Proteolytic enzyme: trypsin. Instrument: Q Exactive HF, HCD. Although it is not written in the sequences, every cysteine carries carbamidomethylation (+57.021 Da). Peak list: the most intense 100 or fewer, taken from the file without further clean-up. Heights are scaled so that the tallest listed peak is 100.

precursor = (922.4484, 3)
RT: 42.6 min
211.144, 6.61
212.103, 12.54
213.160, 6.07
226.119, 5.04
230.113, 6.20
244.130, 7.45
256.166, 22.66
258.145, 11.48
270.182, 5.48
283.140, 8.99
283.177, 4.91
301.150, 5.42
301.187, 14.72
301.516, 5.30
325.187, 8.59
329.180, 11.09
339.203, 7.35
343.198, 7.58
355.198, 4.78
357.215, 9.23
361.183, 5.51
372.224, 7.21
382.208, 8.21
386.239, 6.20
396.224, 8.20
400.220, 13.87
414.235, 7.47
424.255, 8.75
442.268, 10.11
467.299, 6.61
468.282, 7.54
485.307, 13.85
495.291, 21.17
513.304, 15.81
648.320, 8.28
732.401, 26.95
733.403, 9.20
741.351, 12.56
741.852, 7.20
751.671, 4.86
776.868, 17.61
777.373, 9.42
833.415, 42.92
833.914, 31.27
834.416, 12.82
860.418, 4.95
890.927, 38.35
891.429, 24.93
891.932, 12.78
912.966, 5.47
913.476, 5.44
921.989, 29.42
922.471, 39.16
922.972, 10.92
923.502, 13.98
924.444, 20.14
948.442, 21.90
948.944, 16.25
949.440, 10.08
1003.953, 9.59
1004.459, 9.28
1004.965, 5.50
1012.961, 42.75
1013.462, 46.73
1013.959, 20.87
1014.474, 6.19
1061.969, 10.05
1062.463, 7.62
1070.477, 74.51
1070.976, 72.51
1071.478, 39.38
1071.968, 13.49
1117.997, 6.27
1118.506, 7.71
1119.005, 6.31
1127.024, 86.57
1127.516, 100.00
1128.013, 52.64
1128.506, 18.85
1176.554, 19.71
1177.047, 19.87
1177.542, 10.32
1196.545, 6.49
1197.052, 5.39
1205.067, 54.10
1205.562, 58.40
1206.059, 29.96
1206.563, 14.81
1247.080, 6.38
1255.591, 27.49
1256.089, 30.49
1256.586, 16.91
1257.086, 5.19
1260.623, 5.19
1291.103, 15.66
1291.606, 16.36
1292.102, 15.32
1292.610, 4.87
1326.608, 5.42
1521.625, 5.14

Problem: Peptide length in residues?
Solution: It has 26 residues.

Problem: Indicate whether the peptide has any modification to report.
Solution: No, none.

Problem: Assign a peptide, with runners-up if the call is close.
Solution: LAATGVLDEDDIAGEYERDKTAAGER [99%]

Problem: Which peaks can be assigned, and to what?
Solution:
- 212.103: int ATG-H2O
- 213.160: int VL
- 230.113: int ATG
- 244.130: int DK
- 256.166: b3
- 258.145: int TGV
- 270.182: int GVL
- 283.177: int KTA-H2O
- 301.150: int AATG
- 301.187: int KTA
- 329.180: int ATGV
- 339.203: b4-H2O
- 357.215: b4
- 361.183: y3
- 372.224: int KTAA
- 386.239: a5
- 396.224: b5-H2O
- 414.235: b5
- 485.307: a6
- 495.291: b6-H2O
- 513.304: b6
- 648.320: y11^2
- 732.401: y7
- 733.403: y7 isotope
- 741.351: y13^2
- 741.852: y13^2 isotope
- 776.868: y14^2
- 777.373: y14^2 isotope
- 833.415: y15^2
- 833.914: y15^2 isotope
- 834.416: y15^2 2nd isotope
- 890.927: y16^2
- 891.429: y16^2 isotope
- 891.932: y16^2 2nd isotope
- 948.442: y17^2
- 948.944: y17^2 isotope
- 949.440: y17^2 2nd isotope
- 1003.953: y18-H2O^2
- 1004.459: y18-H2O^2 isotope
- 1004.965: y18-H2O^2 2nd isotope
- 1012.961: y18^2
- 1013.462: y18^2 isotope
- 1013.959: y18^2 2nd isotope
- 1061.969: y19-NH3^2
- 1062.463: y19-NH3^2 isotope
- 1070.477: y19^2
- 1070.976: y19^2 isotope
- 1071.478: y19^2 2nd isotope
- 1127.024: y20^2
- 1127.516: y20^2 isotope
- 1128.013: y20^2 2nd isotope
- 1128.506: y20^2 3rd isotope
- 1176.554: y21^2
- 1177.047: y21^2 isotope
- 1177.542: y21^2 2nd isotope
- 1196.545: y22-NH3^2
- 1197.052: y22-NH3^2 isotope
- 1205.067: y22^2
- 1205.562: y22^2 isotope
- 1206.059: y22^2 2nd isotope
- 1206.563: y22^2 3rd isotope
- 1247.080: y23-NH3^2
- 1255.591: y23^2
- 1256.089: y23^2 isotope
- 1256.586: y23^2 2nd isotope
- 1257.086: y23^2 3rd isotope
- 1291.103: y24^2
- 1291.606: y24^2 isotope
- 1292.102: y24^2 2nd isotope
- 1292.610: y24^2 3rd isotope
- 1326.608: y25^2

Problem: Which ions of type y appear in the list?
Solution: y3, y7, y11, y13, y14, y15, y16, y17, y18, y19, y20, y21, y22, y23, y24 and y25.

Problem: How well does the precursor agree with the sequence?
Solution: That is an error of +3.0 ppm, since the calculated m/z is 922.4457.

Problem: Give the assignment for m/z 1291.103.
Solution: That peak, m/z 1291.103, is y24^2: the last 24 residues (ATGVLDEDDIAGEYERDKTAAGER), charge 2+.